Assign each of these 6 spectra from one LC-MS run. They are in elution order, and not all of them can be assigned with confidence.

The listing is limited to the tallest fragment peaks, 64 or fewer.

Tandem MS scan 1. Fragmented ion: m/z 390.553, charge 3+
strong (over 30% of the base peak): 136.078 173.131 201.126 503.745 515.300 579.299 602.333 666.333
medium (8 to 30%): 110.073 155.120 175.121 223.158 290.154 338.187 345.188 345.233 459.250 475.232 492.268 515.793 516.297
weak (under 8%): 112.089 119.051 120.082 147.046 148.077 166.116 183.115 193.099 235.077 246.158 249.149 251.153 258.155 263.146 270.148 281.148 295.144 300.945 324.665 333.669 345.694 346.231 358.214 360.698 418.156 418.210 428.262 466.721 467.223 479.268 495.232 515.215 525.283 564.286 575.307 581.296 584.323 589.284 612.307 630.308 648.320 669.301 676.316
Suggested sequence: HILDQTERR picked at isotope +2 (0.45)
Ion assignments: 110.073 Imm-H, 112.089 Imm-R-NH3, 166.116 y2++, 175.121 y1, 223.158 a2, 251.153 b2, 346.231 b3-H2O, 459.250 y7++, 479.268 b4, 515.793 y8++, 516.297 y8++ iso1, 584.323 precursor++

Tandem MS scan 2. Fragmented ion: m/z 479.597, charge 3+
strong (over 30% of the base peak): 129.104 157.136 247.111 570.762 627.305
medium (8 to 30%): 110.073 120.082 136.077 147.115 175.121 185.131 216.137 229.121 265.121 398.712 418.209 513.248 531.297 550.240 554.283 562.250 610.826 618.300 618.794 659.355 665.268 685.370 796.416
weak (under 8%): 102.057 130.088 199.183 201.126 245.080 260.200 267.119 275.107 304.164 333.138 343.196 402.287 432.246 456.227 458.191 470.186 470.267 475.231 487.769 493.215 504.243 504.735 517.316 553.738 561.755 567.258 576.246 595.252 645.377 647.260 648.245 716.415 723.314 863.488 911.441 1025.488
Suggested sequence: SKIDEFAQDKVR picked at isotope +1 (0.90)
Share of listed intensity explained: 13%
Ion assignments: 102.057 Imm-E, 120.082 Imm-F, 175.121 y1, 216.137 b2, 402.287 y3, 432.246 y7++, 517.316 y4, 554.283 y9++, 610.826 y10++, 645.377 y5, 716.415 y6, 863.488 y7

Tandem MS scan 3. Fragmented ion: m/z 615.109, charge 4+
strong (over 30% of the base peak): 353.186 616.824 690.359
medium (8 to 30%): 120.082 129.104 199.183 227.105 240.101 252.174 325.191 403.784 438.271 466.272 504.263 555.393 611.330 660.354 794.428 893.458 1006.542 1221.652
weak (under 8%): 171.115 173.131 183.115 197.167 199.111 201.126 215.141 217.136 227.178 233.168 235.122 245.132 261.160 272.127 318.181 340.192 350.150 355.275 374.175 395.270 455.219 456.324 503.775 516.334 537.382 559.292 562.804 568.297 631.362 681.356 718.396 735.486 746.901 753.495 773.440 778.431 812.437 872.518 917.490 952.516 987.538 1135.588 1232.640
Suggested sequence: KLITVPT(-h2o)VSTTIPHDVLGVWGGGK (0.50) / KLITVPTVST(-h2o)TIPHDVLGVWGGGK (0.15) / KLITVPTVS(-h2o)TTIPHDVLGVWGGGK (0.10)
Too few site-determining ions to place the modification firmly.
Ion assignments under the best match: 129.104 y1-H2O, 261.160 y3, 318.181 y4, 350.150 PHD internal, 355.275 b3, 456.324 b4, 504.263 y5, 537.382 b5-H2O, 555.393 b5, 562.804 y11++, 611.330 y12++, 660.354 y7, 718.396 y14++, 735.486 b7, 773.440 y8, 812.437 y16++, 987.538 y10, 1221.652 y12

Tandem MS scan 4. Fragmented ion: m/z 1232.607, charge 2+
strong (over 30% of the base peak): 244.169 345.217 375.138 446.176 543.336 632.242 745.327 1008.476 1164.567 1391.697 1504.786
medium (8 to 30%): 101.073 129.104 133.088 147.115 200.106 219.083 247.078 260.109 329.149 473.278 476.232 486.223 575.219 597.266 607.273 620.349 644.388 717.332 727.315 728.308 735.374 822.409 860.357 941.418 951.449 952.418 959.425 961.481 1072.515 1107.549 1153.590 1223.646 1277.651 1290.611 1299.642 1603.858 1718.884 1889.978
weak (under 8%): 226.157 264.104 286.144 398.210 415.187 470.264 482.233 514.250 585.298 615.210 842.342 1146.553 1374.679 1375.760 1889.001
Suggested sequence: DMQAEGIDVINLGVGESDFQTPK picked at isotope +1 (0.99)
Share of listed intensity explained: 83%
Ion assignments: 101.073 Imm-Q, 129.104 y1-H2O, 147.115 y1, 200.106 QA internal, 219.083 a2, 226.157 y2-H2O, 244.169 y2, 247.078 b2, 260.109 MQ internal, 286.144 GID internal, 329.149 QAE internal, 345.217 y3, 375.138 b3, 415.187 EGID internal, 446.176 b4, 473.278 y4, 575.219 b5, 615.210 b6-NH3, 620.349 y5, 632.242 b6, 717.332 a7, 727.315 b7-H2O, 728.308 b7-NH3, 735.374 y6, 745.327 b7, 822.409 y7, 842.342 b8-H2O, 860.357 b8, 941.418 b9-H2O, 951.449 y8, 959.425 b9, 1008.476 y9, 1072.515 b10, 1107.549 y10, 1146.553 y11-H2O, 1164.567 y11, 1277.651 y12, 1299.642 b12, 1374.679 y13-NH3, 1391.697 y13, 1504.786 y14, 1603.858 y15, 1718.884 y16, 1889.001 y18

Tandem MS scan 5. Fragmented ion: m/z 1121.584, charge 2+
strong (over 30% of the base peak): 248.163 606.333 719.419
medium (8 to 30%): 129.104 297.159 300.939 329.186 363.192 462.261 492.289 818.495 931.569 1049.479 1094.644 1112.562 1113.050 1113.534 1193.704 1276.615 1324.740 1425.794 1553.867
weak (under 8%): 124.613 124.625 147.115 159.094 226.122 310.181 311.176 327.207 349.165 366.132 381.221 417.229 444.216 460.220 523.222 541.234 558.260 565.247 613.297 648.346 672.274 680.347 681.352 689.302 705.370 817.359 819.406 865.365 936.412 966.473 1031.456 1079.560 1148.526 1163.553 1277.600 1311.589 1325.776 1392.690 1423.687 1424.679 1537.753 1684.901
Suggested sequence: AN(deam)GLSNMQTMVYIVLPQAYK (0.95)
Share of listed intensity explained: 54%
Ion assignments: 129.104 y1-H2O, 147.115 y1, 226.122 PQ internal, 297.159 PQA internal, 310.181 y2, 381.221 y3, 444.216 b5, 541.234 b6-NH3, 558.260 b6, 606.333 y5, 672.274 b7-NH3, 689.302 b7, 719.419 y6, 817.359 b8, 818.495 y7, 931.569 y8, 1031.456 b10-H2O, 1094.644 y9, 1112.562 precursor-H2O++, 1148.526 b11, 1193.704 y10, 1311.589 b12, 1324.740 y11, 1424.679 b13, 1425.794 y12, 1553.867 y13, 1684.901 y14

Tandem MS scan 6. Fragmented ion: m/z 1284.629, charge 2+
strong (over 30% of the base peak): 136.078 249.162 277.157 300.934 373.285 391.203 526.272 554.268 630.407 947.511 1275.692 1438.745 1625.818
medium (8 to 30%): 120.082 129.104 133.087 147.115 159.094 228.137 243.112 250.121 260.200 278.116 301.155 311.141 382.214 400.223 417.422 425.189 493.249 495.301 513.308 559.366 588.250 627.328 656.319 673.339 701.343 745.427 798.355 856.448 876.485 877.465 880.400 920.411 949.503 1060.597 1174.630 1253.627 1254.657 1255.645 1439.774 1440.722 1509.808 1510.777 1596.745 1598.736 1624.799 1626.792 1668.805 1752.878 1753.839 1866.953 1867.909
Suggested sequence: YINYFN(deam)QDAYTNIAMDAWLLK (0.65) / YINYFNQDAYTNIAMDAWLLK picked at isotope +1 (0.15) / YINYFNQ(deam)DAYTNIAMDAWLLK (0.10)
A deamidated peptide is hard to tell from a heavier isotope of the unmodified one.
Ion assignments under the best match: 120.082 Imm-F, 129.104 y1-H2O, 136.078 Imm-Y, 147.115 y1, 159.094 Imm-W, 228.137 IN internal, 249.162 a2, 250.121 NY-CO internal, 260.200 y2, 277.157 b2, 278.116 NY internal, 311.141 YF internal, 373.285 y3, 391.203 b3, 400.223 TNIA internal, 425.189 NYF internal, 526.272 a4, 554.268 b4, 559.366 y4, 630.407 y5, 673.339 a5, 701.343 b5, 745.427 y6, 798.355 b6-H2O, 876.485 y7, 947.511 y8, 1060.597 y9, 1174.630 y10, 1275.692 y11, 1438.745 y12, 1509.808 y13, 1624.799 y14, 1752.878 y15, 1867.909 y16

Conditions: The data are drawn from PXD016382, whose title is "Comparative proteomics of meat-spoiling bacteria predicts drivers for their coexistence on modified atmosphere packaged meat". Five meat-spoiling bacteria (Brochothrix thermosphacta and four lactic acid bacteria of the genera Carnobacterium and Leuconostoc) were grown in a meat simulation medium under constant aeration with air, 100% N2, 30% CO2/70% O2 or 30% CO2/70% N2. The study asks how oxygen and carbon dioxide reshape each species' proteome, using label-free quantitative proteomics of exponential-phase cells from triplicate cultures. Sample conditions: material: bacterial cells; medium: meat simulation medium; time: exponential growth phase. Digestion was done with trypsin. Setup: Q Exactive HF-X, HCD.